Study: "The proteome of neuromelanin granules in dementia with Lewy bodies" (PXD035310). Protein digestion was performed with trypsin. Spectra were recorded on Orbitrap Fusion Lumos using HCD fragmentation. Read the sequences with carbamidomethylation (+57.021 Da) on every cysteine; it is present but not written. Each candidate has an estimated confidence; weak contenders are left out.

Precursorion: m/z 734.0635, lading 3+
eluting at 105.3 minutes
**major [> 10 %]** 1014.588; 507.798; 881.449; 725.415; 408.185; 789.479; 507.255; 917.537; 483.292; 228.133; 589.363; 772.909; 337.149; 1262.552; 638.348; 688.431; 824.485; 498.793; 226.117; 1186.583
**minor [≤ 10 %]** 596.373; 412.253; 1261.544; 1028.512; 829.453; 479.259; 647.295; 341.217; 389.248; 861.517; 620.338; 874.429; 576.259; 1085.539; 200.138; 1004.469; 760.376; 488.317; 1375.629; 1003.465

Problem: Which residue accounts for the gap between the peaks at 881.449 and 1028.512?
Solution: The gap comes to 147.063. The residue that fits is phenylalanine (F), residue mass 147.068.

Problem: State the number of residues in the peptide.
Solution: The peptide has 22 residues.

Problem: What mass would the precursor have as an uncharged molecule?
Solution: 2199.169 Da, calculated as (m/z − 1.00728) × 3.

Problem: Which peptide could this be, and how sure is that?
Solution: EPAGAVIWGFGTPGATVTVTLR - 0.99

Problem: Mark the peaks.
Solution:
y3 389.248
y4 488.317
y5 589.363
y6 688.431
y7 789.479
y9 917.537
y10 1014.588
y10^2 507.798
b7 638.348
b9 881.449
b10 1028.512
b11 1085.539
b12 1186.583
y10-18^2 498.793
y15-18^2 772.909
y16-18^2 829.453
b4-18 337.149
b5-18 408.185
b6-18 507.255
b7-18 620.338
int. PAG 226.117
int. GAV 228.133
int. GAVI 341.217

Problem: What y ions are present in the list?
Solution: y3, y4, y5, y6, y7, y9 and y10.

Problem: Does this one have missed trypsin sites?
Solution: It has none.